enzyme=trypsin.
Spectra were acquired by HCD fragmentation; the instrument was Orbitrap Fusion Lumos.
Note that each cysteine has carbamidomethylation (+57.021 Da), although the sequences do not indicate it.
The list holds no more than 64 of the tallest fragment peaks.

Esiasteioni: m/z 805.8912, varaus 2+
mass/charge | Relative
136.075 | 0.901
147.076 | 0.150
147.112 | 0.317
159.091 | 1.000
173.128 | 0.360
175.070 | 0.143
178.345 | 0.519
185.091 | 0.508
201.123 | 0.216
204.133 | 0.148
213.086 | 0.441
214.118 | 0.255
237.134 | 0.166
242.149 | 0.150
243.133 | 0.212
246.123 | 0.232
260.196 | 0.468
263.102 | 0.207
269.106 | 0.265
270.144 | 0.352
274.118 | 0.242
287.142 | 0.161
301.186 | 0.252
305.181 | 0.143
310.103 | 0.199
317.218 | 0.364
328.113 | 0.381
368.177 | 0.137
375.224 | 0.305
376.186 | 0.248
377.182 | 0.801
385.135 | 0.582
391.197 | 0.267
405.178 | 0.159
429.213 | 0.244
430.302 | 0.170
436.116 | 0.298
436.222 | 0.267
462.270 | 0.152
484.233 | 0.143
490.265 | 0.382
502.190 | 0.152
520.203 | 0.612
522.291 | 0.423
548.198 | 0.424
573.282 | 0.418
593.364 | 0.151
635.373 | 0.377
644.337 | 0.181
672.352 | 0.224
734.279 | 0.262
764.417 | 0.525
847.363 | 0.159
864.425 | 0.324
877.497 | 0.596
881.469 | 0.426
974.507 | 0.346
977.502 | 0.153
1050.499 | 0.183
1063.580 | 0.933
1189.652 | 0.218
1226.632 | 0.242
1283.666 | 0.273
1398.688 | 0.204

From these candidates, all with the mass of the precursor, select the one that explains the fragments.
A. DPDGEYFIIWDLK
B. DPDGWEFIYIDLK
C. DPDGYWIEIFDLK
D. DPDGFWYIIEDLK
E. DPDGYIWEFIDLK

Select C (DPDGYWIEIFDLK). Matches (b and y ions) = 9 for A, 9 for B, 17 for C, 9 for D and 14 for E.

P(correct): 99%
Fragment matches: 147.112 [y1] | 260.196 [y2] | 375.224 [y3] | 522.291 [y4] | 635.373 [y5] | 764.417 [y6] | 877.497 [y7] | 1063.580 [y8] | 1226.632 [y9] | 1283.666 [y10] | 1398.688 [y11] | 213.086 [b2] | 328.113 [b3] | 385.135 [b4] | 548.198 [b5] | 734.279 [b6] | 847.363 [b7] | 310.103 [b3-H2O] | 185.091 [a2] | 520.203 [a5] | 243.133 [IE internal] | 263.102 [FD internal] | 376.186 [IFD internal] | 429.213 [WIE internal] | 136.075 [imm. Y] | 159.091 [imm. W]